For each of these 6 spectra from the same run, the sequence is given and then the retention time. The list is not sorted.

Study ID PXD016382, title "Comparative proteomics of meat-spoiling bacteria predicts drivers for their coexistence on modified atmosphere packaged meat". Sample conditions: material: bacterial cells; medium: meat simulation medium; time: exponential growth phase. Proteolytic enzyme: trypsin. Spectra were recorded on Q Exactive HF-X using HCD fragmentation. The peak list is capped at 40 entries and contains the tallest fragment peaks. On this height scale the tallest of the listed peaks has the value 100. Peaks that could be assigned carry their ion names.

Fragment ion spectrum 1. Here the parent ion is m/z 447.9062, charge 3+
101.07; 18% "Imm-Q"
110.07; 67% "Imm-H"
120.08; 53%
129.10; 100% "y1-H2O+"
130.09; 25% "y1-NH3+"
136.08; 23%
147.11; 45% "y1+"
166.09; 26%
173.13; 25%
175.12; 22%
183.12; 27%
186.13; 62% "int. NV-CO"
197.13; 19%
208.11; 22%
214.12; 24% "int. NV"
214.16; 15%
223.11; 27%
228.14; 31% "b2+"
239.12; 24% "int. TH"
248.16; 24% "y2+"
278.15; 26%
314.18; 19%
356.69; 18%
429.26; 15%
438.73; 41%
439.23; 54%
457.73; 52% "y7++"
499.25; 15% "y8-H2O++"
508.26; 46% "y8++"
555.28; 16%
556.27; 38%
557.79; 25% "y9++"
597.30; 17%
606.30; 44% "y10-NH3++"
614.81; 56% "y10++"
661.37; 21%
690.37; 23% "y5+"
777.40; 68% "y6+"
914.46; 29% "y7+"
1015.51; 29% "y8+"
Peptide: INVTHSWQQTK
Probability correct: 0.99
Other candidates: none found
tR = 32.6 min

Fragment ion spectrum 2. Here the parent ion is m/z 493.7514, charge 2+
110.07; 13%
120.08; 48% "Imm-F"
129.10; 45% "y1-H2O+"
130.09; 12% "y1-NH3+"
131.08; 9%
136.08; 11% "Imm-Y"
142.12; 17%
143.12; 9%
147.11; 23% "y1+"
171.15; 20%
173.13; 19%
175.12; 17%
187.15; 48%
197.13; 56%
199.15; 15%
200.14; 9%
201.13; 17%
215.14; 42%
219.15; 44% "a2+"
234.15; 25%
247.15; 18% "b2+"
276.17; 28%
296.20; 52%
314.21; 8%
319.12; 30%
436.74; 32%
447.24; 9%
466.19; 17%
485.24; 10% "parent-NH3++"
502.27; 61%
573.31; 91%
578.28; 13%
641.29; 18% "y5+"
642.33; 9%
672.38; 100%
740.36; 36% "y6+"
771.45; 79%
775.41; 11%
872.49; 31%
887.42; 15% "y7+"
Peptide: VFVSDYEK
Probability correct: 0.99
Other candidates: none found
Apparently also in the isolation window: ITVVAPETR/2 at m/z 493.29, with y1+ 175.12, b2+ 215.14, y2+ 276.17, b3+ 314.21, y4+ 502.27, y5+ 573.31, y6+ 672.38, y7+ 771.45, y8+ 872.49
tR = 36.2 min

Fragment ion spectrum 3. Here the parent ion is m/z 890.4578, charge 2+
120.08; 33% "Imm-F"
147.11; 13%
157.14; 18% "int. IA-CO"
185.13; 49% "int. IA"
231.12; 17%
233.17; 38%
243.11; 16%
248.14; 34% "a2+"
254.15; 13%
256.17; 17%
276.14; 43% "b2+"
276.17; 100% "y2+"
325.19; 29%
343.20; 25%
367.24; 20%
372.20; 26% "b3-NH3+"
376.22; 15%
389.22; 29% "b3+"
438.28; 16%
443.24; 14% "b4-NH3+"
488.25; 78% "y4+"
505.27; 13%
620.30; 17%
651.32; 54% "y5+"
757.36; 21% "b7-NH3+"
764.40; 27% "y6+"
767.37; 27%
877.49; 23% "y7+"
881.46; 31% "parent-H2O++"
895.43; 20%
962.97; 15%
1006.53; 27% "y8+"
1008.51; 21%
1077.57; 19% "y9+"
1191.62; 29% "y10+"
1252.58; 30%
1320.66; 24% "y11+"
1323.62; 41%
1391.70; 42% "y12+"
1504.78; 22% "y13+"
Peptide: QFIAENAELLYPDTR
Probability correct: 0.99
Other candidates: none found
tR = 52.7 min

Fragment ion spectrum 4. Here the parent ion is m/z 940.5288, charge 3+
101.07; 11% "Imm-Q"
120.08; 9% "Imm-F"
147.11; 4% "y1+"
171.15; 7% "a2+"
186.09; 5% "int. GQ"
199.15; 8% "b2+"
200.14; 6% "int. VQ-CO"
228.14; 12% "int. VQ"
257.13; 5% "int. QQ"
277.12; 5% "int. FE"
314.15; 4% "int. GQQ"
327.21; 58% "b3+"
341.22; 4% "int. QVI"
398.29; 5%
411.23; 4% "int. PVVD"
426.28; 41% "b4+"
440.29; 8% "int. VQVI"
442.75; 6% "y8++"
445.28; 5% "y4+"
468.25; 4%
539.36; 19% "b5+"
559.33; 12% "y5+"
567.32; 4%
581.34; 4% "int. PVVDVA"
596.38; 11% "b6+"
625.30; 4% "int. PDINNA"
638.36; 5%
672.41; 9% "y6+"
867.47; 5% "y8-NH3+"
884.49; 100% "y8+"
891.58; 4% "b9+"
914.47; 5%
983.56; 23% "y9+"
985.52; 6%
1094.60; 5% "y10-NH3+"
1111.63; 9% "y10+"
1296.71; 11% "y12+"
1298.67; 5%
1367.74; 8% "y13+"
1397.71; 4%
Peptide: VVQVIGPVVDVAFEAGQQVPDINNALK
Probability correct: 0.99
Other candidates: none found
tR = 64.7 min

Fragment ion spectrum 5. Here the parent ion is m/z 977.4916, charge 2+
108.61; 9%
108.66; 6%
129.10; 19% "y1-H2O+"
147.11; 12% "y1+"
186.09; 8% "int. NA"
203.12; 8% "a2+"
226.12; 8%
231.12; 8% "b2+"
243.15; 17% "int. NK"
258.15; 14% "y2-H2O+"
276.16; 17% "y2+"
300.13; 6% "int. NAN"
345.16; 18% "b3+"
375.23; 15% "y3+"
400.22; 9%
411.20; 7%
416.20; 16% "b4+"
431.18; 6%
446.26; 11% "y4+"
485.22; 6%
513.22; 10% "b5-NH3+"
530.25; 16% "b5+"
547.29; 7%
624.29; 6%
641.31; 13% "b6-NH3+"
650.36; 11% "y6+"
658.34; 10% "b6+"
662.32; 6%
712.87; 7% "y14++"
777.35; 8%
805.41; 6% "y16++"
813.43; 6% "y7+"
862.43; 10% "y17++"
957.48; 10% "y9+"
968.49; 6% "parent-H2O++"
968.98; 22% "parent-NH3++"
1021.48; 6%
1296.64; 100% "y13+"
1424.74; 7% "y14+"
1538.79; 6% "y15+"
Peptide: VMNANKPGNAGSYGFAVEK
Probability correct: 0.99
Other candidates: none found
tR = 38.1 min

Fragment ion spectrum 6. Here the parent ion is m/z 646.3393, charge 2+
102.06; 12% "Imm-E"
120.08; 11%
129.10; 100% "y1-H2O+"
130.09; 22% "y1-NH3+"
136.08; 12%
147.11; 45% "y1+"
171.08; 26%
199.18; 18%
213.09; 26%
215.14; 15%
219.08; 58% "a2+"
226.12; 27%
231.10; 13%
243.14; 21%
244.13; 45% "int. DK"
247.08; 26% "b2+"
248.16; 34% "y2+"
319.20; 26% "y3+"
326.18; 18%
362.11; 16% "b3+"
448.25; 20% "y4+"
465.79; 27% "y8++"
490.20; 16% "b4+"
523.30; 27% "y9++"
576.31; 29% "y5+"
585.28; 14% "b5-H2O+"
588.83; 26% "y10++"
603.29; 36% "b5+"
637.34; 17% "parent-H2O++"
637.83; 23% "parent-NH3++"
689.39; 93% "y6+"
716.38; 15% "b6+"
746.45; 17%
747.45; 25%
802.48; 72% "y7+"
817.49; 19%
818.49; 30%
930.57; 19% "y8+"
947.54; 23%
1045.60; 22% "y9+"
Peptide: DMDKIIQEATK
Probability correct: 0.99
Other candidates: none found
tR = 45.6 min